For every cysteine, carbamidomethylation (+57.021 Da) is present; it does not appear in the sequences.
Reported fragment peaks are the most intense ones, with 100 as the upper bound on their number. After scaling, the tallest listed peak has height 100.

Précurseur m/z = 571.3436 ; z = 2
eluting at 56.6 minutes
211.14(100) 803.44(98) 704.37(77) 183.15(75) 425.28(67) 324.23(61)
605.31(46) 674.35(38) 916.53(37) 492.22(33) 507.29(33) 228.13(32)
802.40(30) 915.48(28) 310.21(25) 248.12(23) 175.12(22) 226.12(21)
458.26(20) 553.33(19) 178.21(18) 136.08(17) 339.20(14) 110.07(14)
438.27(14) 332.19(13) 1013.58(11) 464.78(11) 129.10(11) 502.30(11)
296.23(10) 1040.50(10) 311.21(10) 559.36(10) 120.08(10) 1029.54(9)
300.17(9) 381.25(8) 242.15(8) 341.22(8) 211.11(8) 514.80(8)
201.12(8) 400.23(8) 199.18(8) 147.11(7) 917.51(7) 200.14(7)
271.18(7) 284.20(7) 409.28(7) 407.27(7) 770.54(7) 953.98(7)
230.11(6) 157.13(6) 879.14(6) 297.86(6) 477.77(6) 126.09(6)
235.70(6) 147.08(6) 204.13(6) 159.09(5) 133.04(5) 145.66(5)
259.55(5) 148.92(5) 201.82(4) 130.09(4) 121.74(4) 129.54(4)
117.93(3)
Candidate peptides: {"VPLKVIESEK": "95%"}
Chemical formula: C52H92N12O16
Explained intensity: 16%
Cleavages seen: 5 of 9
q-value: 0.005
Protein match: Formin-1 (FMN1, Q68DA7)
Location: 420-429
Organism: Homo sapiens
Neutral mass: 1140.673 Da
Residues the ladder does not order: V1-L3, E7-E9
Interpreted peaks:
m/z 147.11: y1
m/z 492.22: y4
m/z 605.31: y5
m/z 704.37: y6
m/z 310.21: b3
m/z 129.10: y1-H2O
m/z 130.09: y1-NH3
m/z 381.25: b7-H2O++

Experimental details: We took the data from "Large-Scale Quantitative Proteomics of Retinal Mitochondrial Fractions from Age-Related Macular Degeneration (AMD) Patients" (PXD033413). The analysed material came from Homo sapiens. Label-free quantitative proteomics of organelle (mitochondria)-enriched fractions of retinal pigment epithelium from human donor eyes, comparing donors without AMD (Minnesota Grading System stage 1) with donors with early AMD (stage 2). The aim is to find dysregulation of the RPE mitochondrial proteome during the transition from healthy aging to early AMD. The sample: material: retinal pigment epithelium, organelle-enriched fraction; clinical group: no AMD (Minnesota Grading System stage 1). Cleavage enzyme: trypsin. Measured on Orbitrap Fusion Lumos.